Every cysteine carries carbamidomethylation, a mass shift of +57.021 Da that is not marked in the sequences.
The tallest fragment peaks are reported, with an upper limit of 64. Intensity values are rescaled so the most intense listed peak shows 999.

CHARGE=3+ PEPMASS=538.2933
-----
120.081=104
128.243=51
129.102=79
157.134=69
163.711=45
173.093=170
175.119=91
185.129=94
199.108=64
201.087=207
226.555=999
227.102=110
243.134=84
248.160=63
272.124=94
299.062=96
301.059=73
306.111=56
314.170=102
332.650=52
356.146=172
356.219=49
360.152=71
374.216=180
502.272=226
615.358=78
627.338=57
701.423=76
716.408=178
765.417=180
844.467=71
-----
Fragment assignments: 175.119 [y1], 374.216 [y4], 502.272 [y5], 615.358 [y6], 716.408 [y7], 844.467 [y8], 201.087 [b2], 272.124 [b3], 627.338 [b6], 173.093 [a2], 314.170 [int EAL], 356.219 [int LEL]
Putative peptide: AEALELAAQTLQGAAR
Confidence: confident
Modifications: none | Chemical formula: C68H117N21O24 | Monoisotopic mass: 1611.8580 Da | Share of listed intensity explained: 37% | Backbone bonds with an ion: 9 of 15 | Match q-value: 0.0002 | Measured neutral mass: 1611.858 Da

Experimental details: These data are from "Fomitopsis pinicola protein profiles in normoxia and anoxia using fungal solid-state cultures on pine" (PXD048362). The biological source of the sample is Fomitopsis pinicola. Protein digestion was performed with trypsin. The instrument in this experiment was Orbitrap Exploris 480.